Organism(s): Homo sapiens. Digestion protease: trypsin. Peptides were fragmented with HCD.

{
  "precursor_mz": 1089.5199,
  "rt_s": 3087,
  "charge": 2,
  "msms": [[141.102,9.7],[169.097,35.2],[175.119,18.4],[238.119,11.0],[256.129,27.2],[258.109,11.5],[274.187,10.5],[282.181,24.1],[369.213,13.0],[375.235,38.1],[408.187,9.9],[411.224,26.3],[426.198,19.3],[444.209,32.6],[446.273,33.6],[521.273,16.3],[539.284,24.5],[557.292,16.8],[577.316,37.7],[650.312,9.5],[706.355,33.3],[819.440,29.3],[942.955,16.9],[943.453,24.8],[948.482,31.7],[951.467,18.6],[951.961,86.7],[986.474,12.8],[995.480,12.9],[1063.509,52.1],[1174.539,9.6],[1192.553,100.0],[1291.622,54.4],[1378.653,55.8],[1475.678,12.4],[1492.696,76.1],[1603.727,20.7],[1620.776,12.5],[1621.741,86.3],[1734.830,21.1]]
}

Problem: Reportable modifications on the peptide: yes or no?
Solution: Yes, the peptide is modified: deamidation on Q7.

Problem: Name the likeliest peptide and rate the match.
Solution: TSSPAIQ[Deamidated]NSVEDELEMATVR
Confidence: very high, 99%

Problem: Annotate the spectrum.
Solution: y10 (1192.553) | y17²⁺ (951.961) | y14 (1621.741) | y13 (1492.696) | y12 (1378.653) | y11 (1291.622) | y9 (1063.509) | y3 (375.235) | y5 (577.316) | int. PA (169.097) | y4 (446.273) | y6 (706.355) | b5 (444.209) | y8 (948.482) | y7 (819.440) | int. SPA (256.129) | int. PAIQ[Deamidated] (411.224) | y17-NH3²⁺ (943.453) | b6-H2O (539.284) | int. PAI (282.181) | y15 (1734.830) | y14-H2O (1603.727) | b5-H2O (426.198) | y1 (175.119) | y17-H2O²⁺ (942.955) | b6 (557.292) | int. SPAI (369.213) | y18²⁺ (995.480) | b10 (986.474) | y13-NH3 (1475.678) | b3-H2O (258.109) | int. SPA-H2O (238.119) | y2 (274.187) | int. PA-CO (141.102) | y10-H2O (1174.539)